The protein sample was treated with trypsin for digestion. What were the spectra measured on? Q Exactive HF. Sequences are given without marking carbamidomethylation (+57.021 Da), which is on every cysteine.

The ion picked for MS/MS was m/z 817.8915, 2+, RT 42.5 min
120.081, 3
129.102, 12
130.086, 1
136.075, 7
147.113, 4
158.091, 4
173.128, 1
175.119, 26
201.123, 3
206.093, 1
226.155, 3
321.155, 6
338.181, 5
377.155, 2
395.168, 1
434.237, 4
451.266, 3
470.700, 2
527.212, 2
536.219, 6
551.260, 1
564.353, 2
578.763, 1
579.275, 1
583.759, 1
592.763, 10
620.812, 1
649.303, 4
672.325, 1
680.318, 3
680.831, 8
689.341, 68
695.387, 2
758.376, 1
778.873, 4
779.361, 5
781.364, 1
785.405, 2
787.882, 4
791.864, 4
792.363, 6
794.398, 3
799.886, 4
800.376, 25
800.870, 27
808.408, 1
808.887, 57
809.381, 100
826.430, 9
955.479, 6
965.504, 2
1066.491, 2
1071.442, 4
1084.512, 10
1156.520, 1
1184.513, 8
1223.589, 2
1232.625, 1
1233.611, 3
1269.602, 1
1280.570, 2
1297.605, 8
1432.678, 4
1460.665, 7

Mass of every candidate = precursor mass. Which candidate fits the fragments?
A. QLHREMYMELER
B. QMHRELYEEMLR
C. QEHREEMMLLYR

C
The counts of b and y ions that match are 2 for A, 2 for B and 21 for C.

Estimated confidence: 0.99
Ion assignments:
imm Y 136.08
y(1)-NH3 158.09
y(1) 175.12
y(2)-NH3 321.16
y(2) 338.18
b(3)-H2O 377.16
b(3) 395.17
y(3)-NH3 434.24
y(3) 451.27
b(7)^2+ 470.70
b(8)-H2O^2+ 527.21
b(8)^2+ 536.22
b(4) 551.26
y(4) 564.35
b(9)-H2O^2+ 583.76
b(9)^2+ 592.76
y(9)^2+ 620.81
b(10)^2+ 649.30
b(5) 680.32
y(10)-NH3^2+ 680.83
y(10)^2+ 689.34
y(5) 695.39
p-H2O^2+ 808.89
p-NH3^2+ 809.38
y(6) 826.43
y(7) 955.48
y(8)-H2O 1066.49
b(8) 1071.44
y(8) 1084.51
a(9) 1156.52
b(9) 1184.51
y(9)-NH3 1223.59
a(10) 1269.60
b(10)-NH3 1280.57
b(10) 1297.61
a(11) 1432.68
b(11) 1460.67